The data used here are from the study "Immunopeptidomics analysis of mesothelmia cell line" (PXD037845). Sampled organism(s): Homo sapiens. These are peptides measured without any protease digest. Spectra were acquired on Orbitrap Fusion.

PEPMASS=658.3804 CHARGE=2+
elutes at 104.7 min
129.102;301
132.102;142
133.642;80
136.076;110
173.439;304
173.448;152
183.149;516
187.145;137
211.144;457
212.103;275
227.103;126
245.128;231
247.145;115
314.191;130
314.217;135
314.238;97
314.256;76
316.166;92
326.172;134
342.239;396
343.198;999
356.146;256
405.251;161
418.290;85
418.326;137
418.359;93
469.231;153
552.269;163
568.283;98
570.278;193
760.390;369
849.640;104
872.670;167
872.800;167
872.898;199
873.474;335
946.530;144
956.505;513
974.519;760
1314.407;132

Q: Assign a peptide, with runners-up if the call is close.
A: KIYPEEITPLL, 99%

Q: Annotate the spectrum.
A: {"132.102": "y1+", "342.239": "y3+", "405.251": "b3+", "760.390": "b6+", "873.474": "b7+", "974.519": "b8+", "956.505": "b8-H2O+", "946.530": "a8+", "356.146": "int PEE", "469.231": "int PEEI", "570.278": "int PEEIT", "136.076": "immonium Y"}

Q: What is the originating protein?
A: Ral GTPase-activating protein subunit alpha-2 (RALGAPA2, Q2PPJ7), residues 185 to 195.

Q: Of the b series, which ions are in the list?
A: b3, b6, b7 and b8.

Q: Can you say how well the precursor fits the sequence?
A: Calculation gives m/z 658.3790, hence an error of +2.1 ppm.